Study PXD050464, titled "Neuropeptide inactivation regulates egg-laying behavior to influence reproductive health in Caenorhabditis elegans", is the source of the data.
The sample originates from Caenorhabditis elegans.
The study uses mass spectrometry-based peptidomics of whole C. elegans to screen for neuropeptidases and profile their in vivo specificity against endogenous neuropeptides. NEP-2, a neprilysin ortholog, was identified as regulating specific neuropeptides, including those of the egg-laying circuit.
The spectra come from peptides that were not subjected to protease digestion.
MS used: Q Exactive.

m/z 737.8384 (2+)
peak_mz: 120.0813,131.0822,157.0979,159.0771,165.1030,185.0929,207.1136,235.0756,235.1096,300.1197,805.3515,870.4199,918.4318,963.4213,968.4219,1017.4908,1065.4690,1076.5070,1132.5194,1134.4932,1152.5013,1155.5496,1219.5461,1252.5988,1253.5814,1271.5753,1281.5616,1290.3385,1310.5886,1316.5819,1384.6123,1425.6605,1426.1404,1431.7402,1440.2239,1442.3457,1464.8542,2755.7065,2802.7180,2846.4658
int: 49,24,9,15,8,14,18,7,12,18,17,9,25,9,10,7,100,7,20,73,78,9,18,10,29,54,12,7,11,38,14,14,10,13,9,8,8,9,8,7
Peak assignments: 165.1030 [y1 +F-(amid)]; 870.4199 [y7]; 1017.4908 [y8 +F]; 1132.5194 [y9 +D]; 1219.5461 [y10 +S]; 159.0771 [b2 +SA]; 963.4213 [b9]; 1076.5070 [b10 +I]; 1155.5496 [y10-CH4SO]; 1252.5988 [y11-CH4SO]; 131.0822 [a2]; 300.1197 [int. PSD]; 120.0813 [imm(F)]
Peptide: SAPSDFSRDIM(ox)SF-(amid) (0.99)
Mods: oxidation on M11 and amidation on the C-terminus
Calculated monoisotopic mass: 1473.6558 Da
Mass error: +4.3 ppm
Explained intensity: 25%
Bonds covered: 8 of 12
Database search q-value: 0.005
Protein: Neuropeptide-Like Protein (nlp-13, O44540)
Position in protein: 77-89
Neutral mass: 1473.662 Da
Order not shown by the fragments: S1-A2, S7-D9, M11-S12